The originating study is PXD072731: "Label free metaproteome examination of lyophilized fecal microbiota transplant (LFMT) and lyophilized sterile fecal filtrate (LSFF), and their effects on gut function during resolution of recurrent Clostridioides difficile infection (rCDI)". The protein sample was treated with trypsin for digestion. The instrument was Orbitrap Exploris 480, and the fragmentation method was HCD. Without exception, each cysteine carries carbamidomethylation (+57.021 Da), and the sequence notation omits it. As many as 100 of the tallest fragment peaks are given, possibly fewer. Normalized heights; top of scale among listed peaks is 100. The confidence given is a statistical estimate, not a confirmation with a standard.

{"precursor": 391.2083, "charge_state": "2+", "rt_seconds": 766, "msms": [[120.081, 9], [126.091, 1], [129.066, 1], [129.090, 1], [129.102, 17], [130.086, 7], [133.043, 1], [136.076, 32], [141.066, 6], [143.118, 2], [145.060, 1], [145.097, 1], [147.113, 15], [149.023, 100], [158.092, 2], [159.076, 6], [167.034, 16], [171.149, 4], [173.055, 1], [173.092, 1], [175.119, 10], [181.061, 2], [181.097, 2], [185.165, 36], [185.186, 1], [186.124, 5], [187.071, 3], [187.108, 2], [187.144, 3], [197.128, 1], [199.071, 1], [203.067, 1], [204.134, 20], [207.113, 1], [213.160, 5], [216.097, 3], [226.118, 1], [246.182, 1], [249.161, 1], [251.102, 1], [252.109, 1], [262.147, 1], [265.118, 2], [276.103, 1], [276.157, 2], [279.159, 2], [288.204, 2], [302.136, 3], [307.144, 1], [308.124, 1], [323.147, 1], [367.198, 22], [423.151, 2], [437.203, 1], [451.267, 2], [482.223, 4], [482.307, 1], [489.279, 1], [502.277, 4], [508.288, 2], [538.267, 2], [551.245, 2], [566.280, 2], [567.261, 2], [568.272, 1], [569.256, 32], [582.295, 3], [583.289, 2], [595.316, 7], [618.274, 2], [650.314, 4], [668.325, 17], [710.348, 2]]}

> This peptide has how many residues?
7 residues long.

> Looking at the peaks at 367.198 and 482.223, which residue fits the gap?
For a gap of 115.025, the match is aspartate (D), with residue mass 115.027.

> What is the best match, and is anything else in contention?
{"IVSDYGK": "99%"}

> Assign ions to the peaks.
129.102	y1-H2O
130.086	y1-NH3
136.076	imm Y
147.113	y1
185.165	a2
186.124	y2-H2O
187.108	y2-NH3
203.067	SD internal
204.134	y2
213.160	b2
302.136	VSD internal
367.198	y3
423.151	SDYG internal
482.223	y4
551.245	y5-H2O
569.256	y5
650.314	y6-H2O
668.325	y6